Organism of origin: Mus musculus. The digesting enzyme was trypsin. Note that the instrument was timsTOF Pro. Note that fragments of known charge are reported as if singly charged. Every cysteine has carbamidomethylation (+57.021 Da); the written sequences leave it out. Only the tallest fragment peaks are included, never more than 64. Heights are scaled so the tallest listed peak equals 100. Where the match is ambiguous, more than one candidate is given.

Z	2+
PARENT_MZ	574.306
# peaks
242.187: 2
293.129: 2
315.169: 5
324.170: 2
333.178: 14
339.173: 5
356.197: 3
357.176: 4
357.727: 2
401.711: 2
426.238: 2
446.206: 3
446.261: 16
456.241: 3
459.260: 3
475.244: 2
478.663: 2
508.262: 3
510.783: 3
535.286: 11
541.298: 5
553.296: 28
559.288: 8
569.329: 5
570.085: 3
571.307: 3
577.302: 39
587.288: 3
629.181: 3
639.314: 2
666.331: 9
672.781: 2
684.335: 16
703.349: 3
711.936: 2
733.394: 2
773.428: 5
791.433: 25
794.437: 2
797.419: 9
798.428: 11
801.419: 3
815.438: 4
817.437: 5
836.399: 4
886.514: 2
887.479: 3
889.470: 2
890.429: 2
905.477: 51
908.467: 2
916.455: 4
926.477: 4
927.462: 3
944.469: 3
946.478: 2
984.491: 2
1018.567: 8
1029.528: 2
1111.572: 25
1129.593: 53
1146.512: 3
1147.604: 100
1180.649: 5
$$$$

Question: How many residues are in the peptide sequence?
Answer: Its length is 9 residues.

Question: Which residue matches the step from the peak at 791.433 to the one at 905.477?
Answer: The gap equals 114.044 and corresponds to asparagine (N), which has a residue mass of 114.043.

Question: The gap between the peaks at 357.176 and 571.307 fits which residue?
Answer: The distance between the peaks is 214.131, which fits the residue mass of lysine (K) with hydroxyisobutyrylation, 214.132.

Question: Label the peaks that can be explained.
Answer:
333.178 y3+ +EGK
446.261 y4+ +L
577.302 y5+ +M
791.433 y6+ +K(hib)
905.477 y7+ +N
1018.567 y8+ +L
357.176 b3+ +ELN
571.307 b4+ +K(hib)
815.438 b6+ +ML
944.469 b7+ +E
315.169 y3-H2O+
559.288 y5-H2O+
773.428 y6-H2O+
887.479 y7-H2O+
553.296 b4-H2O+
684.335 b5-H2O+
797.419 b6-H2O+
926.477 b7-H2O+
927.462 b7-NH3+
1147.604 precursor+

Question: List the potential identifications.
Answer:
1) ELNK(hib)MLEGK	0.90

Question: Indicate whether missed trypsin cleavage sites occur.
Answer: No site was missed.

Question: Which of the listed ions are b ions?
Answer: b3, b4, b6 and b7.